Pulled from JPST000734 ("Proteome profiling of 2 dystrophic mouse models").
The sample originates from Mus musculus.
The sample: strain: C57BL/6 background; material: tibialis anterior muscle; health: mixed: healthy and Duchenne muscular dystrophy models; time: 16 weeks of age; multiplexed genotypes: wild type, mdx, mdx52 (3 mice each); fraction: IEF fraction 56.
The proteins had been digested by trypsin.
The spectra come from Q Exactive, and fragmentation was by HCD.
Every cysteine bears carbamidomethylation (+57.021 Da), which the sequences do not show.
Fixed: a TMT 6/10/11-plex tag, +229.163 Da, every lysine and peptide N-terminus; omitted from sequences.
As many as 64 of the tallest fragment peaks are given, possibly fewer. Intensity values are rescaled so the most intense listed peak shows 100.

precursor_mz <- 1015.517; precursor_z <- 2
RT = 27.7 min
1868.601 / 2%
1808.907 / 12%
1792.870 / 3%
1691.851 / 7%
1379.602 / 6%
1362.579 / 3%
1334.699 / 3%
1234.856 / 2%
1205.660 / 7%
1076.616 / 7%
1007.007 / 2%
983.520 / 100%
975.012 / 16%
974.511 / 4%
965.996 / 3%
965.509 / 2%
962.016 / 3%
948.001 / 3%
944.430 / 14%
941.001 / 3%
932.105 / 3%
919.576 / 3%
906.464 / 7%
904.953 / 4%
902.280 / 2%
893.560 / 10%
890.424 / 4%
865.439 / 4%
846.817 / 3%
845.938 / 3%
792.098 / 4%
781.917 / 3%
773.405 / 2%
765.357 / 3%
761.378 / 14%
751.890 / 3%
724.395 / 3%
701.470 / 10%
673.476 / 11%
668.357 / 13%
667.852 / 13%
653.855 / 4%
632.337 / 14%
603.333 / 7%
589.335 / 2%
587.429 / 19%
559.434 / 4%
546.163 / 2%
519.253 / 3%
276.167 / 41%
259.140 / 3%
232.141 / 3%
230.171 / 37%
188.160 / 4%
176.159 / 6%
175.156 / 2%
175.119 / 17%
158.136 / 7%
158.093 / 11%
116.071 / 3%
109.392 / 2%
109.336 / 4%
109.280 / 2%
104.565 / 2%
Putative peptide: KNM[Oxidation]YEEEINETR (confidence 99%)
Calculated mass: 2029.0192 Da; Intensity explained: 60%; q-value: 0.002; Source protein: Lamin-B1 (Lmnb1, P14733); Location: 210-221; Taxon: Mus musculus; Measured neutral mass: 2029.019 Da; Order taken from the database: M3-E5, N9-E10
Peak labels: y1-NH3 = 158.093; y1 = 175.119; tag ion = 230.171; y2-NH3 = 259.140; y2 = 276.167; y4 = 519.253; a1 = 559.434; b1 = 587.429; y5 = 632.337; a2 = 673.476; b2 = 701.470; y6 = 761.378; y7 = 890.424; precursor-CH4SO++ = 983.520; precursor-NH3++ = 1007.007; b5-CH4SO = 1076.616; b6-CH4SO = 1205.660; b7-CH4SO = 1334.699; y11-CH4SO = 1379.602